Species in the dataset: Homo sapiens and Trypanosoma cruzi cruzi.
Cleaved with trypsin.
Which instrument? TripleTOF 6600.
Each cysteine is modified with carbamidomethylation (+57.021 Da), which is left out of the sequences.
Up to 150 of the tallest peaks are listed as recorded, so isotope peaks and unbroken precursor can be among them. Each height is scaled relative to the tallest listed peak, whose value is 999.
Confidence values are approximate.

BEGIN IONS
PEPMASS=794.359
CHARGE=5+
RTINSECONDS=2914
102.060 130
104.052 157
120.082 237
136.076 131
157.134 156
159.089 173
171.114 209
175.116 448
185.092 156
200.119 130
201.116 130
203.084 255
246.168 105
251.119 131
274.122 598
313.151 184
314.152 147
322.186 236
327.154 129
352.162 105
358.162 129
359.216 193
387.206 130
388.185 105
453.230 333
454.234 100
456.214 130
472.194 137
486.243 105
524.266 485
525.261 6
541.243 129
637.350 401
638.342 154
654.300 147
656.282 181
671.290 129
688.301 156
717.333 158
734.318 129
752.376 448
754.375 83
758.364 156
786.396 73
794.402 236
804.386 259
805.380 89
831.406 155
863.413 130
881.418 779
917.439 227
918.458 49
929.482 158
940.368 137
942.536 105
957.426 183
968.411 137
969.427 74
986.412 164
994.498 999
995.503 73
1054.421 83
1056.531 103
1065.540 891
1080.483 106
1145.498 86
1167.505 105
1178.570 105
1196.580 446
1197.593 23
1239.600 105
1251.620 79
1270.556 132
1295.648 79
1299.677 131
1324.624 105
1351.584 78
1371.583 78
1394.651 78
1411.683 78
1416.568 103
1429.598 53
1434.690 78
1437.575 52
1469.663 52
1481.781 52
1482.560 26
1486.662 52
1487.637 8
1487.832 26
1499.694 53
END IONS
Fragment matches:
ion	m/z
y1 +R	175.12
y2 +F	322.19
y3 +M	453.23
y4 +A	524.27
y5 +L	637.35
y6 +D	752.38
y7 +E	881.42
y8 +L	994.50
y9 +A	1065.54
y10 +M	1196.58
y11 +Q	1324.62
y12 +S	1411.68
b2 +MA	203.08
b3 +A	274.12
b4 +I	387.21
b9	917.44
b29(2+)	1487.64
y7-18	863.41
y10-18	1178.57
y11-17(2+)	654.30
y12-17	1394.65
b19-17(2+)	986.41
b25-17(2+)	1270.56
internal IG	171.11
internal PS	185.09
internal PSQ	313.15
internal LED	358.16
imm(M)	104.05
imm(F)	120.08
y3 isotope	454.23
y8 isotope	995.50
y10 isotope	1197.59
Putative peptide: MAAISESNINLCGSHCGVSIGEDGPSQMALEDLAMFR
ID confidence: probable
Mods: only the fixed ones; Share of listed intensity explained: 57%; Cleavages seen: 16 of 36; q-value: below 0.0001; Source protein: Transketolase (TKT, P29401); Residues: 402-438; Organism: Homo sapiens; Residues the ladder does not order: M1-A2, S5-I9, N10-P25